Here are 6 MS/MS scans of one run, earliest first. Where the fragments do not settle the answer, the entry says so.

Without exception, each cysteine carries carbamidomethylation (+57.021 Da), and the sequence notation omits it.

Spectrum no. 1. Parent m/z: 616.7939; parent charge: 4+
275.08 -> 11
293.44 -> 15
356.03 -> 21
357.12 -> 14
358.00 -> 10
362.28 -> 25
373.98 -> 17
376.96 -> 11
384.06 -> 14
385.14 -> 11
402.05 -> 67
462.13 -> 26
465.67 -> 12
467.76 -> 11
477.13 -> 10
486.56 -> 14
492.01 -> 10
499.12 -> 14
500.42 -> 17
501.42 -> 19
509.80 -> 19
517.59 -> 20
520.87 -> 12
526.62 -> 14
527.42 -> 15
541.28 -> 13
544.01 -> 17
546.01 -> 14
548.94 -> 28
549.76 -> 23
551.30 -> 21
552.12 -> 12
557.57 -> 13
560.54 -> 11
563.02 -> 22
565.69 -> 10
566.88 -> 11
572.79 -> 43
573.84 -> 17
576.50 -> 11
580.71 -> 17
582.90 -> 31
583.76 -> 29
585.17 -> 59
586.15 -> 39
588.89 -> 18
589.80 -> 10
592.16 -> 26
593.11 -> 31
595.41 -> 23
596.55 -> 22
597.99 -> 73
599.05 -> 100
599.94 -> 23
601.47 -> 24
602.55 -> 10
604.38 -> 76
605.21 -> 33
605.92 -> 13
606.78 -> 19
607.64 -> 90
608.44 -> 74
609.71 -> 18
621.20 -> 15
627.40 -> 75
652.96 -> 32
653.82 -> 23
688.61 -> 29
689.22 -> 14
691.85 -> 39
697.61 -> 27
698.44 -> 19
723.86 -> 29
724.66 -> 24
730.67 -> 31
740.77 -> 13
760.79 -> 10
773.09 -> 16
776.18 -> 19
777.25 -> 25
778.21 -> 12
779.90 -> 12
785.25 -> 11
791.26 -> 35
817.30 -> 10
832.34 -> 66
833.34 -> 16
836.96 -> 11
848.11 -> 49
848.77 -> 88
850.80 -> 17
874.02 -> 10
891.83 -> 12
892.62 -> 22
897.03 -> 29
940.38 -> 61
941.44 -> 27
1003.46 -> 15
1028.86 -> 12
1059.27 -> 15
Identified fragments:
572.79 → y9(2+)
791.26 → y13(2+)
848.77 → y14(2+) +N(deam)
891.83 → y15(2+) +S
940.38 → y16(2+) +P
627.40 → y16(3+)
275.08 → b2 +HH
585.17 → b5 +VPN
Likeliest peptide: HHVPNPSN(deam)GELHSQYHGYYVK
P(correct): 80%
Also possible: something unlisted 20%

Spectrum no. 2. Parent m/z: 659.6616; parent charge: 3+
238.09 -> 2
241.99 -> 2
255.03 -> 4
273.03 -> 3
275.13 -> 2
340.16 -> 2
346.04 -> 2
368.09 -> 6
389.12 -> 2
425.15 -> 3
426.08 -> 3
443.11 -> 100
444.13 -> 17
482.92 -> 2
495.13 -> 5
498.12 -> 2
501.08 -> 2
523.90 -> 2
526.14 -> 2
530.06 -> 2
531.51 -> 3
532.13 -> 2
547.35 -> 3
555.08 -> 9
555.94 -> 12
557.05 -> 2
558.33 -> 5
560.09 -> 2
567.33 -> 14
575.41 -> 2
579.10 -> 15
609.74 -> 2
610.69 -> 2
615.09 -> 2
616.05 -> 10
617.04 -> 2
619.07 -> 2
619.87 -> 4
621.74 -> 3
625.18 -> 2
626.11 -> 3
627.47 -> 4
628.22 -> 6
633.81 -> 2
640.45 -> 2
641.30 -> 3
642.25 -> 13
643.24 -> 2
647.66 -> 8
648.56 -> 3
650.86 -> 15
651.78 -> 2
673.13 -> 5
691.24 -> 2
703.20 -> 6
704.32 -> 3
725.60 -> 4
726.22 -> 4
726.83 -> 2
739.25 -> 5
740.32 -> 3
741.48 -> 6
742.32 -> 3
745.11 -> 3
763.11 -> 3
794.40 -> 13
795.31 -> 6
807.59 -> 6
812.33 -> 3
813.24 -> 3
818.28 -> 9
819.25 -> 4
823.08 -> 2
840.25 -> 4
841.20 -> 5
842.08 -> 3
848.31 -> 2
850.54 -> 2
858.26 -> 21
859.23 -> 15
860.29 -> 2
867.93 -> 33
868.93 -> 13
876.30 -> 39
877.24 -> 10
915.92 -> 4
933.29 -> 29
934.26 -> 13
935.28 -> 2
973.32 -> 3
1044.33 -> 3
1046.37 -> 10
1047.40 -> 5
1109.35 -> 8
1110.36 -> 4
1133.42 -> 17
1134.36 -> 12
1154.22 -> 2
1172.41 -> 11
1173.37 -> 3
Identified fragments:
495.13 → y4
1109.35 → y9
555.08 → y9(2+)
794.40 → y13(2+)
867.93 → y14(2+) +F
579.10 → y14(3+)
389.12 → b3 +LQF
640.45 → b5 +HN
739.25 → b6 +V
627.47 → b10(2+)
741.48 → b12(2+) +LD
858.26 → b14(2+) +AY
740.32 → b6 iso1
1110.36 → y9 iso1
Likeliest peptide: LQFHNVKPECLDAYNK selected as M+1
P(correct): 90%
Mods: only the fixed ones; Matched intensity: 19%; Bonds covered: 8 of 15

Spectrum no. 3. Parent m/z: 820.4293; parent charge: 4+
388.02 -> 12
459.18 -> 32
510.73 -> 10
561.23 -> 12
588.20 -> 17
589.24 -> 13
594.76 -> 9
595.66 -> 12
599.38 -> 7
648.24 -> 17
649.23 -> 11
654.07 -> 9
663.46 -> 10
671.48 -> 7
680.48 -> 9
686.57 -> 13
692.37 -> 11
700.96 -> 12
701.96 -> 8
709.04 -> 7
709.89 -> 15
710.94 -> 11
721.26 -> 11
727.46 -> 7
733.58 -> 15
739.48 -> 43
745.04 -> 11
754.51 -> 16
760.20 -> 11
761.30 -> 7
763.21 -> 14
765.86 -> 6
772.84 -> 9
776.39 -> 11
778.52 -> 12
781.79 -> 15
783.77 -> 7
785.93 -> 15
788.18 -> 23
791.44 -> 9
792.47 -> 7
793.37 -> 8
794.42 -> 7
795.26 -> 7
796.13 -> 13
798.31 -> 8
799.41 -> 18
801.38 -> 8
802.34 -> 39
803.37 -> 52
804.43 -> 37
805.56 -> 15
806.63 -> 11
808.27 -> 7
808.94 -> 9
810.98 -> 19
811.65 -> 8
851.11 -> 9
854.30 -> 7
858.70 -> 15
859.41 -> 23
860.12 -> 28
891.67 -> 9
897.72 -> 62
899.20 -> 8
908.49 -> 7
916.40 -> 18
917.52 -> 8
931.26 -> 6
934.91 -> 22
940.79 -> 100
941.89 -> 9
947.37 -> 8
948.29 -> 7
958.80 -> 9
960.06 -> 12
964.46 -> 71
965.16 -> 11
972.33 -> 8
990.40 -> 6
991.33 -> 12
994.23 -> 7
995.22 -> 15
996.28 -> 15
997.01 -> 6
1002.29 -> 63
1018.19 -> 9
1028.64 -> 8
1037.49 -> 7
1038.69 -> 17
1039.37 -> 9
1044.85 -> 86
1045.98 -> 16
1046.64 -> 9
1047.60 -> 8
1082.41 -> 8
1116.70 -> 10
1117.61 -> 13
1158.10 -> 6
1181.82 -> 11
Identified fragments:
388.02 → y3 +LQK
459.18 → y4 +A
588.20 → y5 +E
916.40 → y8 +TNL
997.01 → y20(2+)
793.37 → b7
510.73 → b9(2+) +LN
1117.61 → b10 +P
700.96 → b13(2+) +APD
772.84 → b15(2+) +GS
808.27 → b16(2+) +A
1181.82 → b24(2+)
897.72 → b27(3+) +TNL
940.79 → b28(3+) +E
964.46 → b29(3+) +A
776.39 → b7-NH3
917.52 → y8 iso1
Likeliest peptide: KKPTPIQLNPAPDGSAVN(deam)GTSSAETNLEALQK selected as M+1
P(correct): 35%
Also possible: KKPTPIQLN(deam)PAPDGSAVNGTSSAETNLEALQK selected as M+1 20%; KKPTPIQ(deam)LN(deam)PAPDGSAVNGTSSAETNLEALQK 10%; KKPTPIQLNPAPDGSAVN(deam)GTSSAETN(deam)LEALQK 5%; something unlisted 30%

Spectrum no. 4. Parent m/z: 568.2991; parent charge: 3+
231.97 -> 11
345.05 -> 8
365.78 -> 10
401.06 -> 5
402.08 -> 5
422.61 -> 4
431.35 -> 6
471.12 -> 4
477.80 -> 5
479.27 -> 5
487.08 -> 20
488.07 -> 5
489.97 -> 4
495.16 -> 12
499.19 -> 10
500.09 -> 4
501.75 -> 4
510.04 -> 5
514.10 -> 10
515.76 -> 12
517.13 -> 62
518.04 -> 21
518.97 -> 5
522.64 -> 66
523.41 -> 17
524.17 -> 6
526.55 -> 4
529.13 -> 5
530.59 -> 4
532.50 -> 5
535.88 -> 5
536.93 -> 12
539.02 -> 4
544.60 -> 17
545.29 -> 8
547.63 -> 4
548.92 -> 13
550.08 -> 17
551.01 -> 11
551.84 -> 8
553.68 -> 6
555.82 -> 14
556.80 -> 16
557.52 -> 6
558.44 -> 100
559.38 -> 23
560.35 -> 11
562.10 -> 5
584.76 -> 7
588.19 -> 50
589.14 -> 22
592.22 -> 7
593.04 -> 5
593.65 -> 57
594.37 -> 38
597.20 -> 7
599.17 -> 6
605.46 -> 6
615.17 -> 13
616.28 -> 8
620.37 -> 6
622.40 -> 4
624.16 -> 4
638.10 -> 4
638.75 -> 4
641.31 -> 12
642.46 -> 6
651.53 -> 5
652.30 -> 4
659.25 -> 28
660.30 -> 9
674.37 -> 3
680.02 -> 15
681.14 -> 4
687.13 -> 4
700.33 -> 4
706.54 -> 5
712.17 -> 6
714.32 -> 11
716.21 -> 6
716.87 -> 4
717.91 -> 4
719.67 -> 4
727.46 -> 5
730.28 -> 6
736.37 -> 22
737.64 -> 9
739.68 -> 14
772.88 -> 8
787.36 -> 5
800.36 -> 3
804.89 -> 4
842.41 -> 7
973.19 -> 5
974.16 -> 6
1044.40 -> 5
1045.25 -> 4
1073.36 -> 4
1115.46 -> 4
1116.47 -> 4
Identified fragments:
231.97 → y2 +GR
345.05 → y3 +I
517.13 → y5 +N(deam)G
588.19 → y6 +A
659.25 → y7 +A
730.28 → y8 +A
365.78 → y8(2+)
495.16 → y10(2+) +QM
544.60 → y11(2+) +V
772.88 → y15(2+)
401.06 → b4
615.17 → b6 +TI
714.32 → b7 +V
842.41 → b8 +Q
487.08 → b9(2+) +M
1044.40 → b10 +A
522.64 → b10(2+)
1115.46 → b11 +A
558.44 → b11(2+)
593.65 → b12(2+) +A
680.02 → b14(2+) +N(deam)G
736.37 → b15(2+) +I
499.19 → y5-H2O
641.31 → y7-H2O
500.09 → y5-H2O iso1
518.04 → y5 iso1
589.14 → y6 iso1
642.46 → y7-H2O iso1
660.30 → y7 iso1
1045.25 → b10 iso1
Likeliest peptide: SAIETIVQMAAAN(deam)GIGR
P(correct): 99%
Mods: deamidation on N13; Precursor mass error: +2.1 ppm; Matched intensity: 56%; Bonds covered: 11 of 16

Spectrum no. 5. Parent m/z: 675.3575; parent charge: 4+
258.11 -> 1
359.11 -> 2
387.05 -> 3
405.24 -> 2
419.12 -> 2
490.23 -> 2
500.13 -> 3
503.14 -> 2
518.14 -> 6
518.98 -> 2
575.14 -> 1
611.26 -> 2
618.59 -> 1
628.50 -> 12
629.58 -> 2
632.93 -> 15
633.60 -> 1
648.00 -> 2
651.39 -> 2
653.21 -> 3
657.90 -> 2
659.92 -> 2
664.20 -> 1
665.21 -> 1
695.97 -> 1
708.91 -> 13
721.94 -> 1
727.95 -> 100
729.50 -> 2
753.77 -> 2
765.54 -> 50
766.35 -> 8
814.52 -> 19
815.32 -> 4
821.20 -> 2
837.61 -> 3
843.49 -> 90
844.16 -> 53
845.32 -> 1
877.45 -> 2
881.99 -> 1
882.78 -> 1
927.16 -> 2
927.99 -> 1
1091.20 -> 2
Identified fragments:
708.91 → y19(3+)
727.95 → y20(3+) +G
765.54 → y21(3+) +I
814.52 → y22(3+) +F
843.49 → y23(3+) +S
387.05 → b4-H2O
Likeliest peptide: AVSFIGN(deam)GVVIHLPGLFEEAEKNEK
P(correct): 70%
Also possible: AVSFIGNGVVIHLPGLFEEAEKN(deam)EK 20%
Positional isomers that this scan does not fully resolve.

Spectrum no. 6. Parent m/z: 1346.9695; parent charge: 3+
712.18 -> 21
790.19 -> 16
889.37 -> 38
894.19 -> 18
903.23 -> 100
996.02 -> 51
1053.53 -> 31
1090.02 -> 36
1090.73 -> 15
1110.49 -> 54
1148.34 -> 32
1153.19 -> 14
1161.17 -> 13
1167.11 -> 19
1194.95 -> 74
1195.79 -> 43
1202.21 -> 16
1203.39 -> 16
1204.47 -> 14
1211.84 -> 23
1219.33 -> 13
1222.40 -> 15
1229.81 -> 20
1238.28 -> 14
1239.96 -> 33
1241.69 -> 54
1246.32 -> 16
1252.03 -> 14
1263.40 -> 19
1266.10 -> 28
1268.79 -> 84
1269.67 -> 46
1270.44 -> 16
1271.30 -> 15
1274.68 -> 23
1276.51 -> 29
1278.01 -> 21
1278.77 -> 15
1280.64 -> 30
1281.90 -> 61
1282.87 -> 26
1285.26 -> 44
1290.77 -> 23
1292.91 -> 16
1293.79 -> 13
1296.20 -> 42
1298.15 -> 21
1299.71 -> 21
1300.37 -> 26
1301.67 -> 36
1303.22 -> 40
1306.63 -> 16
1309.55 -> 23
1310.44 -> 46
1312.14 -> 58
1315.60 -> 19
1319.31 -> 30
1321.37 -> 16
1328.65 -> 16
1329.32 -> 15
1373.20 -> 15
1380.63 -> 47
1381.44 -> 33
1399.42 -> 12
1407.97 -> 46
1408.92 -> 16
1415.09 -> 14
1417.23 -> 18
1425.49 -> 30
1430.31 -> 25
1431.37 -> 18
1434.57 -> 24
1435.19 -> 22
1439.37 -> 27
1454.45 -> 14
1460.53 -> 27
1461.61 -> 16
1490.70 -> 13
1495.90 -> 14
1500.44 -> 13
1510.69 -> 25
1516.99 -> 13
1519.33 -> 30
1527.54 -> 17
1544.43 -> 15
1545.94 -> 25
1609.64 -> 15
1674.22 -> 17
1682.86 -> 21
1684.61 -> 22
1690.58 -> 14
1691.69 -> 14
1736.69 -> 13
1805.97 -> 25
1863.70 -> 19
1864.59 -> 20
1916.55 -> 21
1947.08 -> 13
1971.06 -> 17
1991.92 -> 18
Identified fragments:
889.37 → y8
1274.68 → y12
903.23 → y17(2+)
996.02 → y18(2+) +W
1053.53 → y19(2+) +D
1110.49 → y20(2+) +L
1167.11 → y21(2+) +L
1194.95 → y22(2+) +G
1439.37 → y27(2+)
1805.97 → y33(2+)
1863.70 → y34(2+) +D
1460.53 → b13-NH3
Likeliest peptide: QAIDDDCNQTGQMTAGLLDWPQGTFASQVTLEGDKVK selected as M+1
P(correct): 75%
Also possible: QAIDDDCNQTGQMTAGLLDWPQ(deam)GTFASQVTLEGDKVK 5%; something unlisted 20%

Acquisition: The peptides result from digestion with trypsin. Ions fragmented via CID. Low-resolution MS/MS; allow 0.5 m/z on fragment masses.